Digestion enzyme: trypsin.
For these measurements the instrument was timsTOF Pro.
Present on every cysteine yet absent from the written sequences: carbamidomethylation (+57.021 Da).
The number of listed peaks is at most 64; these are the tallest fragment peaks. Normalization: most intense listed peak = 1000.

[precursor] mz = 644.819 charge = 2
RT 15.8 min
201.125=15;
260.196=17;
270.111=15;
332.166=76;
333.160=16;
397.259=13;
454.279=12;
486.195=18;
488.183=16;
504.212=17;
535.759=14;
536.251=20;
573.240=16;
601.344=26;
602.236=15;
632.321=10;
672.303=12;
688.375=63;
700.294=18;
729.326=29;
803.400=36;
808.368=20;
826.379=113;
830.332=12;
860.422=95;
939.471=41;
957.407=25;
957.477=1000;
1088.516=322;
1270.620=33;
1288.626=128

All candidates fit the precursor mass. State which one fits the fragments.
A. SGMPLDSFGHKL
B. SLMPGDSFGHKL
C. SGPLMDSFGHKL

B - SLMPGDSFGHKL.

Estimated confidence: high, 99%
Peak labels:
- b2, 201.125
- y2, 260.196
- b3, 332.166
- y3, 397.259
- y4, 454.279
- y10-H2O²⁺, 535.759
- y10-NH3²⁺, 536.251
- y5, 601.344
- y6, 688.375
- y7, 803.400
- y8, 860.422
- y9-H2O, 939.471
- y9, 957.477
- y10, 1088.516
- precursor, 1288.626